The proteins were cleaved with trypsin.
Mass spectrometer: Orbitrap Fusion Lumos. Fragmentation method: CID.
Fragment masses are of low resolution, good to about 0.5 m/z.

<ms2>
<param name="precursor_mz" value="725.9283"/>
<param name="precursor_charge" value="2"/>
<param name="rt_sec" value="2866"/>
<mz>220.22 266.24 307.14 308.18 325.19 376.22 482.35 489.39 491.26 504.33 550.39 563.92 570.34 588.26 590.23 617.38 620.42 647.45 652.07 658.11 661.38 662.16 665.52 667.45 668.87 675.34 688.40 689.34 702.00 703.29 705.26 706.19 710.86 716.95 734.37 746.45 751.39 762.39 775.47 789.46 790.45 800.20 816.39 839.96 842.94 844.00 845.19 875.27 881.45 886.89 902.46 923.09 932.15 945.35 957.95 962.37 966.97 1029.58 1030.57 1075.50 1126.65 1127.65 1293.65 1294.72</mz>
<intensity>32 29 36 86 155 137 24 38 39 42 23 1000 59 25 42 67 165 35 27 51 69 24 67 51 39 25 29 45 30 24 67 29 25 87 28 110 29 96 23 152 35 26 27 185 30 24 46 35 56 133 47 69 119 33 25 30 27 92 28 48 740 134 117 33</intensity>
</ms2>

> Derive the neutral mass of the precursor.
Neutral mass: 1449.842 Da; formula: (m/z − 1.00728) × 2.

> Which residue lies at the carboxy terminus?
K (lysine).

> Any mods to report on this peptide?
Yes, as follows: a TMT 6/10/11-plex tag on K12.

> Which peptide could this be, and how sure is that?
NPLPPSVGVVDK[TMT6plex] (99%)

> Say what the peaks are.
y9++ at 563.92, y9+ at 1126.65, y10++ at 620.42, b3+ at 325.19, y1+ at 376.22, y9+ iso1 at 1127.65, y5+ at 746.45, b8+ at 762.39, y8+ at 1029.58, precursor-H2O++ at 716.95, b3-NH3+ at 308.18, b7+ at 705.26, b11+ at 1075.50, y4+ at 689.34, y3+ at 590.23, y11++ at 668.87, b3-H2O+ at 307.14, b7+ iso1 at 706.19, b7-NH3+ at 688.40, y8+ iso1 at 1030.57, a8+ at 734.37, b6-H2O+ at 588.26

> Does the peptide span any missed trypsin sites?
The peptide contains none.